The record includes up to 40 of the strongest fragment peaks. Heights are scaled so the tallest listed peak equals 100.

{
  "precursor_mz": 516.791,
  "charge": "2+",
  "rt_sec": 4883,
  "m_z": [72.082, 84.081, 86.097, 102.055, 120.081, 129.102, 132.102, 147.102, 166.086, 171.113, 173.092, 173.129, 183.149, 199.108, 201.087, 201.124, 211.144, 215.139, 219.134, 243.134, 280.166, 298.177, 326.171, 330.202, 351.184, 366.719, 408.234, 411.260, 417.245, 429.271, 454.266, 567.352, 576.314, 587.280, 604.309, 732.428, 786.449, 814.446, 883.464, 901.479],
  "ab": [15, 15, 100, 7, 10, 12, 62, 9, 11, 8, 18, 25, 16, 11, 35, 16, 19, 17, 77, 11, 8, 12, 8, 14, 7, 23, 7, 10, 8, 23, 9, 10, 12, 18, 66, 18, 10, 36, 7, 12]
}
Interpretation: KDFNVPLSI
Confidence: 0.99
Lower-ranked matches: -
Mods: none; Explained intensity: 68%; Backbone bonds with an ion: 4 of 8; Source protein: PDZ and LIM domain protein 7 (PDLIM7, Q9NR12); Residues: 22-30; Organism: Homo sapiens; Precursor neutral mass: 1031.567 Da
Peak annotations:
m/z 86.097: imm L/I
m/z 219.134: y2
m/z 604.309: b5
m/z 132.102: y1
m/z 814.446: b7
m/z 429.271: y4
m/z 211.144: int(PL)
m/z 587.280: b5-NH3
m/z 183.149: int(PL-CO)
m/z 201.124: y2-H2O
m/z 72.082: imm V
m/z 84.081: imm K-NH3
m/z 298.177: int(PLS)
m/z 901.479: b8
m/z 576.314: a5
m/z 786.449: a7
m/z 411.260: y4-H2O
m/z 120.081: imm F
m/z 280.166: int(PLS-H2O)
m/z 883.464: b8-H2O
m/z 351.184: b6^2+

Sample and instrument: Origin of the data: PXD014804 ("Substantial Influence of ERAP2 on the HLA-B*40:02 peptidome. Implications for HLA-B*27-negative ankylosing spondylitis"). Sample origin: Homo sapiens. Recorded for this sample: strain: HMy2.C1R transfected with HLA-B*40:02; material: B lymphoblastoid cells; extract: HLA class I-bound peptides (W6/32 immunoaffinity, acid elution). No digest: the peptides were measured without adding a protease. Mass spectrometer Q Exactive, fragmentation HCD.